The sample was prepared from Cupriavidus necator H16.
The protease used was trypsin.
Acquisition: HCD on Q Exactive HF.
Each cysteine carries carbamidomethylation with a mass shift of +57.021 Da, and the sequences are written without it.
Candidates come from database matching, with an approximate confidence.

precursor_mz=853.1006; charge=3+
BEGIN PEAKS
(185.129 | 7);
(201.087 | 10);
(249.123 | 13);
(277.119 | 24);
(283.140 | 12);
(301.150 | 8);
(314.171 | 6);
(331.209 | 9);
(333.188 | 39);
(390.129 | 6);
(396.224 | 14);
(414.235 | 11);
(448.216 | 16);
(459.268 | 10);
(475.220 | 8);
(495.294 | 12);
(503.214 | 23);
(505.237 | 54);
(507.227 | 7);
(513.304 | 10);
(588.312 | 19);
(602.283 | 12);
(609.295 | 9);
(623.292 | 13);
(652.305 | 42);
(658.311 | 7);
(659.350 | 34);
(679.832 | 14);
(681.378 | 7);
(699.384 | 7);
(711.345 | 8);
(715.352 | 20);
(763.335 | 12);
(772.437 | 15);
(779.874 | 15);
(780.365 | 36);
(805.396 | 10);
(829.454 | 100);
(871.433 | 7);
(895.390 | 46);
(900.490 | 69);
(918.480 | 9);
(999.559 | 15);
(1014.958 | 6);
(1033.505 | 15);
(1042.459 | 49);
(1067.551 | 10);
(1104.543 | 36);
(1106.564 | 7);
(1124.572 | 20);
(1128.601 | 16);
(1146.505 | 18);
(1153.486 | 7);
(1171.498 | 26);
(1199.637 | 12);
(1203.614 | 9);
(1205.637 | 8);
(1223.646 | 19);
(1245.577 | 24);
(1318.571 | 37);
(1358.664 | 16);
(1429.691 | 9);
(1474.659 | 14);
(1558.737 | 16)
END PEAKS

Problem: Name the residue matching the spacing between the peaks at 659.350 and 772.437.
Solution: Observed difference: 113.087. Matching residue: leucine or isoleucine (L/I). Residue mass: 113.084.

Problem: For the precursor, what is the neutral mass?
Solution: 2556.280 Da, where the mass equals 3 times (m/z − 1.00728).

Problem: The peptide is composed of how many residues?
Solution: Residues: 24.

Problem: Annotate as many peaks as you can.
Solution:
- 829.45: y8
- 900.49: y9
- 659.35: y6
- 1245.58: b11
- 715.35: b13 2+
- 588.31: y5
- 1146.51: b10
- 1128.60: y11
- 1558.74: b14
- 1358.66: b12
- 999.56: y10
- 779.87: b14 2+
- 772.44: y7
- 679.83: b12 2+
- 623.29: b11 2+
- 1199.64: y12
- 459.27: y4
- 1429.69: b13
- 331.21: y3
- 658.31: b6
- 314.17: internal LAE

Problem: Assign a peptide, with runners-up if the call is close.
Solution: GEEVSRPFEDVLAEVAGLAEQGVR
Match probability: 99%
Alternative assignments: nothing close

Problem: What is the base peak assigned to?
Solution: The peak at m/z 829.454 belongs to y8, i.e. the last 8 residues (GLAEQGVR), charge 1+.

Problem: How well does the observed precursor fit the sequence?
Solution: Calculation gives m/z 853.1013, hence an error of -0.8 ppm.

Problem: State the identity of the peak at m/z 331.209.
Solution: It is y3 at m/z 331.209: the last 3 residues (GVR), charge 1+.